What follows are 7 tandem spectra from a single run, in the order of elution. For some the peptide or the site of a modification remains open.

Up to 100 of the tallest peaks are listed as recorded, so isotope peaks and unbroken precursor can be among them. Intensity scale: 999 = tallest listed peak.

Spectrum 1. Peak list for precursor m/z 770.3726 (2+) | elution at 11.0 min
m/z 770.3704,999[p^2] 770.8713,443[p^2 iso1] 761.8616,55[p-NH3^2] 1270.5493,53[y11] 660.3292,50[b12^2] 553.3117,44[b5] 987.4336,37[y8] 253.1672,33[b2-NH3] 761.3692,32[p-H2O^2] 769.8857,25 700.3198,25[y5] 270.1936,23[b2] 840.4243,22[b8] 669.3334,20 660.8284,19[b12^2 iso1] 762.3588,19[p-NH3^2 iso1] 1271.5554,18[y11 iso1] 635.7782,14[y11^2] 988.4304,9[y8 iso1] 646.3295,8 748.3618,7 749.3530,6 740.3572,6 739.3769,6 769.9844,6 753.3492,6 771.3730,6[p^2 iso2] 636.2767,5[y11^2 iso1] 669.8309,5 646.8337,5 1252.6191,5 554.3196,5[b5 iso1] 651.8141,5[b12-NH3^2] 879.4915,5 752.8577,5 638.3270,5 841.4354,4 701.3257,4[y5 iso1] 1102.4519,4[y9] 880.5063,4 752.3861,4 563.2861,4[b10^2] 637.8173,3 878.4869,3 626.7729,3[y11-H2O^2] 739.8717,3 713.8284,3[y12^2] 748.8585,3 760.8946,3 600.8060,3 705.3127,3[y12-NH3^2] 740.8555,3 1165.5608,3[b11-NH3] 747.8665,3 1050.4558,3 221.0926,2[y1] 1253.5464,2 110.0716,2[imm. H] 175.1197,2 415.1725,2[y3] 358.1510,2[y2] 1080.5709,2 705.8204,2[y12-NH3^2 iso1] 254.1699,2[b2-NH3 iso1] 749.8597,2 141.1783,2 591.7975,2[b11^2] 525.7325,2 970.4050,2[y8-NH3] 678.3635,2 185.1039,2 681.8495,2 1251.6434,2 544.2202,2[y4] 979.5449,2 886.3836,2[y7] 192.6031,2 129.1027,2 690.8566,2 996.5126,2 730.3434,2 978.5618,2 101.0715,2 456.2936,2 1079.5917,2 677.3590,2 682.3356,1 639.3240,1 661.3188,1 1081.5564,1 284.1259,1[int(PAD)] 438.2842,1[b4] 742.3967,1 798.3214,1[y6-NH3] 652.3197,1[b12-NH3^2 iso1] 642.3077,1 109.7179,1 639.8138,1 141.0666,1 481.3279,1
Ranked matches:
#1 LRPADTADREGHW(+15.99): favoured, 75%
#2 other: outside chance, 25%

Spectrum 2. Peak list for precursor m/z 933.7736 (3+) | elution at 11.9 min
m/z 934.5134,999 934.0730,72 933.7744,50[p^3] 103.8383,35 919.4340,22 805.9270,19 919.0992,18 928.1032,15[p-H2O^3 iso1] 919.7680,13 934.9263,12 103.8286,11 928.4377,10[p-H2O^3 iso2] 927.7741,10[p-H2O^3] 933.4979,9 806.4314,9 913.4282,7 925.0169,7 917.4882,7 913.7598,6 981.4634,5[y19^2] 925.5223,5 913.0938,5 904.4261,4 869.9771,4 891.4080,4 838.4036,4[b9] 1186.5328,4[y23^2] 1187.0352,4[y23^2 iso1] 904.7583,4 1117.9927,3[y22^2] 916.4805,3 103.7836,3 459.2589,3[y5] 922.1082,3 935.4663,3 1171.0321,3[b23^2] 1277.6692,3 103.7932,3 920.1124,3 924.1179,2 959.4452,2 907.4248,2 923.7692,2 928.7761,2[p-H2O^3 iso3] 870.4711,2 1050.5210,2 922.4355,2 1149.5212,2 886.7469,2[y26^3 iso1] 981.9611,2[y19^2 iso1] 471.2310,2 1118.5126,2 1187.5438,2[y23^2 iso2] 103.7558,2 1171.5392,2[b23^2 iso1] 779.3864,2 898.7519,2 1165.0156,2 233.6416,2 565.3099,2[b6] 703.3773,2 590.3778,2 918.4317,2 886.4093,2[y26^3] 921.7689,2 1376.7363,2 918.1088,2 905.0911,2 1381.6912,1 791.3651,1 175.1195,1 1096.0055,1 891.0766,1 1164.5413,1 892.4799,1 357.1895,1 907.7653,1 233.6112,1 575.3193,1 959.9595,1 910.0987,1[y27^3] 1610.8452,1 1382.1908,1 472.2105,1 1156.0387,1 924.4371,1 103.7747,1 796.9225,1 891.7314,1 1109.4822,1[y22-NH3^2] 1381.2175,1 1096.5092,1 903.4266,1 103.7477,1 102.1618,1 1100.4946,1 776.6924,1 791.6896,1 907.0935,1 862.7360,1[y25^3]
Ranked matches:
#1 AAATLHASDIRHESTTGPQSEAAPGTGK + a calcium ion in place of two protons (+37.947 Da) (site open): uncertain, 40%
#2 other: uncertain, 60%

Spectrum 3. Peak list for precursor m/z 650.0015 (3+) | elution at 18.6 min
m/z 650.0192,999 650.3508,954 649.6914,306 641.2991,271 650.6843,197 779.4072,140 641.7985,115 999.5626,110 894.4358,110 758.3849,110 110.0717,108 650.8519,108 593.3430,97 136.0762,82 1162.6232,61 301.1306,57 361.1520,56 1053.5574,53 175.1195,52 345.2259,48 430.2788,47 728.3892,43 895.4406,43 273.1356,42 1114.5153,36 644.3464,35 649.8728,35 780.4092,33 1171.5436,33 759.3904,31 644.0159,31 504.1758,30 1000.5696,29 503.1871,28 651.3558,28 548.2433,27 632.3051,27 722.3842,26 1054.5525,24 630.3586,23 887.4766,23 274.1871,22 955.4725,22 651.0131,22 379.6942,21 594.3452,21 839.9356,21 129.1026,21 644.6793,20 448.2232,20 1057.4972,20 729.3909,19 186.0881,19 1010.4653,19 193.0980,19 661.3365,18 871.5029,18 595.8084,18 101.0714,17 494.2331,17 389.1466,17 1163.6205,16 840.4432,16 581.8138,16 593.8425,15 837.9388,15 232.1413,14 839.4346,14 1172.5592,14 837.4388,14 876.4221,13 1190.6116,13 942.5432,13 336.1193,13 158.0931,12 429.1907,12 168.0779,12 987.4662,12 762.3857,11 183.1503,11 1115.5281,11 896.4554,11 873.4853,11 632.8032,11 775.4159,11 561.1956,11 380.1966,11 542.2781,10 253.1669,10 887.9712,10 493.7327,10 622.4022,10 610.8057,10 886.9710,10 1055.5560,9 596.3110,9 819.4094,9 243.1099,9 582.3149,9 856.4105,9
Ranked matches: no peptide assigned

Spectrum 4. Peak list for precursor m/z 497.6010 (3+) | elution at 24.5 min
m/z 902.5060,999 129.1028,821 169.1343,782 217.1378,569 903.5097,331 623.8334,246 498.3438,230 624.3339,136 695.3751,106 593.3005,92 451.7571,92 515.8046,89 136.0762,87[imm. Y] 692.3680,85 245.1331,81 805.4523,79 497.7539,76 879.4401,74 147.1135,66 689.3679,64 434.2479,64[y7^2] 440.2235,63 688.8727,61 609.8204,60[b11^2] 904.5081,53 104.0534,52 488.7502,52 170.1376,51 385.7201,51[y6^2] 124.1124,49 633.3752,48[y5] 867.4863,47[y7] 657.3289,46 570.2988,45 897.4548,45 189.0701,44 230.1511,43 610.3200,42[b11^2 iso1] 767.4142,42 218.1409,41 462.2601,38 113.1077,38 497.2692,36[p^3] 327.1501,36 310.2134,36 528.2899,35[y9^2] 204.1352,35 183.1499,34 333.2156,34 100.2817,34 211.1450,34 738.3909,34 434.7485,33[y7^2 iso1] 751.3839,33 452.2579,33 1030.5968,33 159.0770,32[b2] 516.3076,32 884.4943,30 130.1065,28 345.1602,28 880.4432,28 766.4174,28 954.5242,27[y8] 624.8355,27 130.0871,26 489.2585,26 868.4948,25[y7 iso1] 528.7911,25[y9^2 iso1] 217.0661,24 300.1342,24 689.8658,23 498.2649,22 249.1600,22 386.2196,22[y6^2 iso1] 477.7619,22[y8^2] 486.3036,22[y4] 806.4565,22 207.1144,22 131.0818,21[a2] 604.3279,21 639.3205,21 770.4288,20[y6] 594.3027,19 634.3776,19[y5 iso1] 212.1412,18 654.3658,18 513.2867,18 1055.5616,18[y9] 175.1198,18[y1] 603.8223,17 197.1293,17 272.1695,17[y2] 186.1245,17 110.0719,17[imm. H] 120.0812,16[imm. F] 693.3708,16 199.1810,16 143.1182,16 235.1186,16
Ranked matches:
#1 TGLYTSPHFITPR with an M+1 precursor: uncertain, 45%
#2 TGLYTSPHFLTPR with an M+1 precursor: uncertain, 45%

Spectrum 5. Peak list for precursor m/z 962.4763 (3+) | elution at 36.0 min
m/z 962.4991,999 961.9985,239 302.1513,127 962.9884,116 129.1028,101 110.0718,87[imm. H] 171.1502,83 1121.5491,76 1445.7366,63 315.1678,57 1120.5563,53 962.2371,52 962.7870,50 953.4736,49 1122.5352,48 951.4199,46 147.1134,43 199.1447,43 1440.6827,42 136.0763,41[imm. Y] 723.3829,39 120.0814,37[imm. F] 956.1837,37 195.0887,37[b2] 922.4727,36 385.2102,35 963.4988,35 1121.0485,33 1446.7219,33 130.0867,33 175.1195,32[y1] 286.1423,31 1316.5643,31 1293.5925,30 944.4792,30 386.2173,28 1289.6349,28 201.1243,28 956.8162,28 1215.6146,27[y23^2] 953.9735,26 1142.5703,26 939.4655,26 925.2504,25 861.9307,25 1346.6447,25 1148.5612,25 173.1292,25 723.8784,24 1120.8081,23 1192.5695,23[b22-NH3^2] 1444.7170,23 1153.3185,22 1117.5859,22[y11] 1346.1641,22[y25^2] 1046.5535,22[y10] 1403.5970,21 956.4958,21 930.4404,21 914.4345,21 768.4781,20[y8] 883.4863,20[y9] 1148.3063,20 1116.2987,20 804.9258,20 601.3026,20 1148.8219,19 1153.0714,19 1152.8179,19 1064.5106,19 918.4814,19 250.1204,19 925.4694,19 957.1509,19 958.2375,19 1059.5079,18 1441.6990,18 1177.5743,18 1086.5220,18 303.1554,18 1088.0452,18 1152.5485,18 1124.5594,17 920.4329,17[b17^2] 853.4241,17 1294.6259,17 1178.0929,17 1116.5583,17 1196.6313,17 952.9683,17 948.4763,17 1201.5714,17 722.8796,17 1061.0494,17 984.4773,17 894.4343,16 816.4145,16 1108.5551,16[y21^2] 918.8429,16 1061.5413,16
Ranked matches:
#1 GHNFTLNADFDKVDTAAYDALVVPGGR + a sodium ion in place of a proton (+21.982 Da) (site open): outside chance, 35%
#2 other: favoured, 65%

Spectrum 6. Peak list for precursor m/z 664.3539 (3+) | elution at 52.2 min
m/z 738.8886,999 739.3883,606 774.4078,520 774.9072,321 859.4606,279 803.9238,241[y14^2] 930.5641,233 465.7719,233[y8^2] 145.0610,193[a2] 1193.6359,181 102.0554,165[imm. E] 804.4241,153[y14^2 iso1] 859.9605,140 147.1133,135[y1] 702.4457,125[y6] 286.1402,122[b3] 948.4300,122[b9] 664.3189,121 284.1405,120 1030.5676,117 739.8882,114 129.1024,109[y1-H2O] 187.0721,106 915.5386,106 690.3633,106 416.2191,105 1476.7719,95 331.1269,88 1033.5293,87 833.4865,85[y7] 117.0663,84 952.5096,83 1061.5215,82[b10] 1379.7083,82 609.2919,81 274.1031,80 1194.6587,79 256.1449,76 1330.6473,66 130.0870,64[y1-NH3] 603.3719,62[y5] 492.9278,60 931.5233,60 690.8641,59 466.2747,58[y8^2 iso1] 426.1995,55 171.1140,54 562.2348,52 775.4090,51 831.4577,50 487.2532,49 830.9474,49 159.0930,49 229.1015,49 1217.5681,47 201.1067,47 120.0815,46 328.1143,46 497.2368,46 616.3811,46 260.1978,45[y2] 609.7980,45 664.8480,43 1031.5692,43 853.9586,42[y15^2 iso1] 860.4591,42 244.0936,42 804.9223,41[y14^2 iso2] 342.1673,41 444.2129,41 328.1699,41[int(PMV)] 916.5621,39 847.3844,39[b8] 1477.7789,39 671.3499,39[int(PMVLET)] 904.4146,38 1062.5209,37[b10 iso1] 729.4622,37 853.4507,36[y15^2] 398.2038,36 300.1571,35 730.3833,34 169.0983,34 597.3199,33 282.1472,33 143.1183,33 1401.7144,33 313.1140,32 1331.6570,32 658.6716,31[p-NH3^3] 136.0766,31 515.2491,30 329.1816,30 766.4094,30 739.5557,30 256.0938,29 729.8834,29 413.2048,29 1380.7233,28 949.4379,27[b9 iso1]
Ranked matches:
#1 GDLVPDDITIPMVLETLK, carrying a sodium ion in place of a proton (+21.982 Da) at an undetermined site: probable, 90%

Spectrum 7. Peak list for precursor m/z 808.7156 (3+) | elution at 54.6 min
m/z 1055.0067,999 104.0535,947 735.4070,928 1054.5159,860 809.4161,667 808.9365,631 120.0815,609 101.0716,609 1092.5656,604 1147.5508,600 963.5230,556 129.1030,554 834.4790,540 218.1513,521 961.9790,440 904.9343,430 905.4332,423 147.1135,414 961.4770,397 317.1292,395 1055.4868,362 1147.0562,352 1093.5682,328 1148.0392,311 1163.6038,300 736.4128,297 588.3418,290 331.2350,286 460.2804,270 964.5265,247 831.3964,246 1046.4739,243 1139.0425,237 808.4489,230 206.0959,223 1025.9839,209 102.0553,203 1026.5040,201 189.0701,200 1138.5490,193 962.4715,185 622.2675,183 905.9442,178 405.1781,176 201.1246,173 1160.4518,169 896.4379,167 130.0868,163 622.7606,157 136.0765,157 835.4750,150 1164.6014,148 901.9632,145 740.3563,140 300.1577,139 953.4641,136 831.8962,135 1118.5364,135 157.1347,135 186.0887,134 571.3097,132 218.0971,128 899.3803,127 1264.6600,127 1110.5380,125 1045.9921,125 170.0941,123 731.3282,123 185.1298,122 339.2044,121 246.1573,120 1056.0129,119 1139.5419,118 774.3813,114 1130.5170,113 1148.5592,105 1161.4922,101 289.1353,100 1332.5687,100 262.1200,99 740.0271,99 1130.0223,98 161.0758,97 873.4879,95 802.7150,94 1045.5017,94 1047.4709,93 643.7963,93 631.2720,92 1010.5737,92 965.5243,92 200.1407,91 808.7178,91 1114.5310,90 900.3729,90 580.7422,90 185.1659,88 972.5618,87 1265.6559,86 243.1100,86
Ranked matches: not identified

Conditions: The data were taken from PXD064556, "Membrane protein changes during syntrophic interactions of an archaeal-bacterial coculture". Species in the dataset: Nitratidesulfovibrio vulgaris str. Hildenborough and Methanococcus maripaludis S2. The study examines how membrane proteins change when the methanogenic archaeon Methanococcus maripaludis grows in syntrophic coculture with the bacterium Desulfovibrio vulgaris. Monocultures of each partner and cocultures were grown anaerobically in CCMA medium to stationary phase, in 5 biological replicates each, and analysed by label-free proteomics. Conditions of this sample: material: whole cells; medium: CCMA medium, anaerobic, 37 °C; time: stationary phase. The digestion used trypsin. Setup: Orbitrap Exploris 480, HCD.